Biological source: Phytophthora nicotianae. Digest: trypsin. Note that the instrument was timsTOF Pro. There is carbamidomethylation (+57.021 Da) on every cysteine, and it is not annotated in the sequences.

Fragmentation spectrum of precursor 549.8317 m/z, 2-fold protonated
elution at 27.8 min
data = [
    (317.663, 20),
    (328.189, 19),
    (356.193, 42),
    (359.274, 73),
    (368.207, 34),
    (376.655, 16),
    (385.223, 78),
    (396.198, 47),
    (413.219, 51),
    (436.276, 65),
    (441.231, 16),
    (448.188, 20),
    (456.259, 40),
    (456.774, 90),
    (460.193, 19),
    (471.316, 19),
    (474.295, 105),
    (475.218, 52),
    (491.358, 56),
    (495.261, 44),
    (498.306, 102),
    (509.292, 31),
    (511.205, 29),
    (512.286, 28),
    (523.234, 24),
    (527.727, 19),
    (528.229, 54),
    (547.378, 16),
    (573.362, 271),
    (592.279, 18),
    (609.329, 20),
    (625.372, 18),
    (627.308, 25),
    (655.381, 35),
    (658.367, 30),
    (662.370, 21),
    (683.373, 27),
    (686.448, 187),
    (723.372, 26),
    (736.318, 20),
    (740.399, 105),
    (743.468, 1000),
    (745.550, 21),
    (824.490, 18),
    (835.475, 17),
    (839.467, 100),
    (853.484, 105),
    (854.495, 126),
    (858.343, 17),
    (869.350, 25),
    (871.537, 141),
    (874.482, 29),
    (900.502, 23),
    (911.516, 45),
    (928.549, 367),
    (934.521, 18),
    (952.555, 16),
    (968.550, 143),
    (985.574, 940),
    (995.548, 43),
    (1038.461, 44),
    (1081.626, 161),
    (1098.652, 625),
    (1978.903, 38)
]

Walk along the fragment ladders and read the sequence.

Precursor record: m/z 549.8317 | charge 2+ | neutral mass 1097.649 Da.

y ladder, read from the C-terminal end, beginning with water plus a proton (19.018):
y(n) 359.274: +340.256 = unidentified residues
y(n) 474.295: +115.021 = D
y(n) 573.362: +99.067 = V
y(n) 686.448: +113.086 = L/I
y(n) 743.468: +57.020 = G
y(n) 871.537: +128.069 = Q
y(n) 928.549: +57.012 = G
y(n) 985.574: +57.025 = G
Remainder from the last y ion to MH+: 113.08 = L/I

b series, N-terminal residue first, counted from a proton (1.007):
b(n) 356.193: +355.186 = unidentified residues
b(n) 413.219: +57.026 = G
b(n) 625.372: +212.153 = tentatively L/I + V, order unknown
b(n) 740.399: +115.027 = D
b(n) 853.484: +113.085 = L/I
b(n) 952.555: +99.071 = V
From the last b ion to the whole peptide (MH+ - H2O): 128.09 = K

The spectrum matches LGGQGLVDIVK, whose calculated mass is 1097.644 Da. The masses do not tell L from I, so that choice is not read from the ladders.

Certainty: 0.99
Assignments:
743.468,y7
985.574,y10
1098.652,p
928.549,y9
573.362,y5
686.448,y6
968.550,y10-NH3
871.537,y8
854.495,y8-NH3
474.295,y4
740.399,b8
853.484,b9
385.223,a5
359.274,y3
436.276,y8²⁺
413.219,b5
396.198,b5-NH3
911.516,y9-NH3
356.193,b4
456.259,y9-NH3²⁺
723.372,b8-NH3
328.189,internal LVD
625.372,b7
835.475,b9-H2O
952.555,b10